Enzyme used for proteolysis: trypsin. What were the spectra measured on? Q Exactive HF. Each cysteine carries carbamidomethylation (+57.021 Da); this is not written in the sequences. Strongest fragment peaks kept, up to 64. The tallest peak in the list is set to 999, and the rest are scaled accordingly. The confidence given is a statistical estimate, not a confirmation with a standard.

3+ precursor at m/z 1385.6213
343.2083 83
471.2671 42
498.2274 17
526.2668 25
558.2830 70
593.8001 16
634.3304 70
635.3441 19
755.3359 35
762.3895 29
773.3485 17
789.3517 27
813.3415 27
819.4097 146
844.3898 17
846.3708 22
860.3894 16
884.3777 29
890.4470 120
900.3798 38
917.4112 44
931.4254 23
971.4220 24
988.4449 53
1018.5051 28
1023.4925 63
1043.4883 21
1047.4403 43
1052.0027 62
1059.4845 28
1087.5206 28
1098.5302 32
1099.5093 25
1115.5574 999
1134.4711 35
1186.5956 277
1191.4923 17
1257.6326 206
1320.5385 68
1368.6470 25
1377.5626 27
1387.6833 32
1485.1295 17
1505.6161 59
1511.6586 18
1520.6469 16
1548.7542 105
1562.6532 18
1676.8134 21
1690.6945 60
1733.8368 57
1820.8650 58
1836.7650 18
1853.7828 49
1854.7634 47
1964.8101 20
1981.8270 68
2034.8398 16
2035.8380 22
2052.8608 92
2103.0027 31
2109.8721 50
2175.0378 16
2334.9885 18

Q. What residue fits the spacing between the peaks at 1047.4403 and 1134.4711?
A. The spacing of 87.0308 matches serine (S), whose residue mass is 87.0320.

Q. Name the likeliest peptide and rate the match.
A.
1. AYKYGGDEYSGEGQGQYQAGPQSGQYQAAPQAGQYQAPR [0.99]

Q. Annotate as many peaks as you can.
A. 1115.5574 y10; 1186.5956 y11; 1257.6326 y12; 819.4097 y7; 890.4470 y8; 1548.7542 y14; 2052.8608 b19; 343.2083 y3; 634.3304 y5; 558.2830 y10^2; 1320.5385 b12; 1981.8270 b18; 1023.4925 y19^2; 1052.0027 y20^2; 1690.6945 b16; 1505.6161 b14; 1820.8650 y17; 1733.8368 y16; 2109.8721 b20; 1047.4403 b9; 471.2671 y4; 1134.4711 b10; 755.3359 b7; 1098.5302 y10-17; 2103.0027 y20; 762.3895 y6; 884.3777 b8; 1018.5051 y9; 1087.5206 y21^2; 1377.5626 b13; 526.2668 b4; 2035.8380 b19-17; 1043.4883 y20-17^2; 1676.8134 y15; 2334.9885 b22; 1511.6586 b29-18^2; 1191.4923 b11; 1485.1295 b28^2; 498.2274 internal PQSGQ; 593.8001 y11^2; 1520.6469 b29^2; 2034.8398 b19-18

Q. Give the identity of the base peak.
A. It is y10 at m/z 1115.5574: the last 10 residues (PQAGQYQAPR), charge 1+.